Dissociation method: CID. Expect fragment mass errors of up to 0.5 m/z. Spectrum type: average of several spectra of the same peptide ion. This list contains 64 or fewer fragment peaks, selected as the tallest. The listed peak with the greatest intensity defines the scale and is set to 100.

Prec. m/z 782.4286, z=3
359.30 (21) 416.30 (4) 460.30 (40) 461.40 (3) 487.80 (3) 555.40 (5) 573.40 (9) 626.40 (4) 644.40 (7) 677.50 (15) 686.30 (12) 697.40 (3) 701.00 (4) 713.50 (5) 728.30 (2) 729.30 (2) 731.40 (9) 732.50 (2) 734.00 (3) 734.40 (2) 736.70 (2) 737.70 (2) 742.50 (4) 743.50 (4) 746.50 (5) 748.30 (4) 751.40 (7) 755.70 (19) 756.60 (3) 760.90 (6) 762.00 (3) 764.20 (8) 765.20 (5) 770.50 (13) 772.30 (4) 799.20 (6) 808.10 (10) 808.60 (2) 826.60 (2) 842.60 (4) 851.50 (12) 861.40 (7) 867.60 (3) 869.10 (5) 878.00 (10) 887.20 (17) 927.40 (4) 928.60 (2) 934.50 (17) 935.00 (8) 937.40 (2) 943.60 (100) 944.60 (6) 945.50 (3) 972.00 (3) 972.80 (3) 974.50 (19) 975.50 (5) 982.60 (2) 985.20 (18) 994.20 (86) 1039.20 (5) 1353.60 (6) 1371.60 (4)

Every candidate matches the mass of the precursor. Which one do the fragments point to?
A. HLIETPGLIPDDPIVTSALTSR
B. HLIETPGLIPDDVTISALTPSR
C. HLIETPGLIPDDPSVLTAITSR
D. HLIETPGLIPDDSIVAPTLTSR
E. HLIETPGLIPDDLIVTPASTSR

It is B, HLIETPGLIPDDVTISALTPSR. Count of matched b and y ions: 10 for A, 22 for B, 10 for C, 10 for D and 10 for E.

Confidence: very high
Identified fragments: 359.30 y3 | 460.30 y4 | 573.40 y5 | 644.40 y6 | 731.40 y7 | 686.30 y13^2 | 974.50 b9 | 487.80 b9^2 | 701.00 b13^2 | 751.40 b14^2 | 808.10 b15^2 | 851.50 b16^2 | 887.20 b17^2 | 943.60 b18^2 | 994.20 b19^2 | 555.40 y5-18 | 626.40 y6-18 | 713.50 y7-18 | 826.60 y8-18 | 677.50 y13-18^2 | 878.00 b17-18^2 | 934.50 b18-18^2 | 985.20 b19-18^2 | 461.40 y4+i | 732.50 y7+i | 975.50 b9+i